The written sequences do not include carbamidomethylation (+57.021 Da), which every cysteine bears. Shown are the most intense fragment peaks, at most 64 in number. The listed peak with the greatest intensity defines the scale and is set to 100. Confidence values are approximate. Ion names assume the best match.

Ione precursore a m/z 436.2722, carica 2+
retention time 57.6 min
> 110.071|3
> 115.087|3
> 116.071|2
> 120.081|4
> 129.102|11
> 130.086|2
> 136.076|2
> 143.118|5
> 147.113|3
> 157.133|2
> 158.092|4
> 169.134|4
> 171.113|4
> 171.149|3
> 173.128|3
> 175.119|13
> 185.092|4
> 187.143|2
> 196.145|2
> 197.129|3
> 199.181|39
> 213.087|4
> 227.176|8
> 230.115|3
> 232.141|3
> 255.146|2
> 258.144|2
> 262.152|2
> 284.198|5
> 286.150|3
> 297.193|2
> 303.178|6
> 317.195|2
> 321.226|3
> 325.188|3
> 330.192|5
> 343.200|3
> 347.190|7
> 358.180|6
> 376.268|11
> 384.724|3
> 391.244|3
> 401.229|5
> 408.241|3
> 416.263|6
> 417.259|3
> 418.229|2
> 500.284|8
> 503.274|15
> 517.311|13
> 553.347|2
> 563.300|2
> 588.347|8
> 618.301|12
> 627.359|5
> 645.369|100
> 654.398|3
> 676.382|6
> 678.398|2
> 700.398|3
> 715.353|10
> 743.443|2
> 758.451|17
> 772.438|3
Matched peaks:
175.119,y(1)+ +R
232.141,y(2)+ +G
303.178,y(3)+ +A
416.263,y(4)+ +I
517.311,y(5)+ +T
588.347,y(6)+ +A
645.369,y(7)+ +G
758.451,y(8)+ +L
227.176,b(2)+ +LL
284.198,b(3)+ +G
158.092,y(1)-NH3+
286.150,y(3)-NH3+
500.284,y(5)-NH3+
627.359,y(7)-H2O+
199.181,a(2)+
143.118,int(LG-CO)
171.113,int(LG)
230.115,int(GAT)
343.200,int(LGAT)
First choice: LLGATIAGR (99%)
Mods: none; Matched intensity: 58%; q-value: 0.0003; From protein: Putative 3-methyladenine DNA glycosylase (Rv1688, P9WJP7); Location: 17-25; Protein's organism: Mycobacterium tuberculosis; Order not shown by the fragments: none
Looks chimeric with: GVPDWAAR (2+), giving y(3)+ 317.195, y(4)+ 503.274, y(5)+ 618.301, y(6)+ 715.353

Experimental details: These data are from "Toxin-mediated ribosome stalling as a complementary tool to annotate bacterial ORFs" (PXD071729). organism=Mycobacterium tuberculosis H37Rv. The protein sample was treated with trypsin for digestion. Source instrument: Orbitrap Eclipse.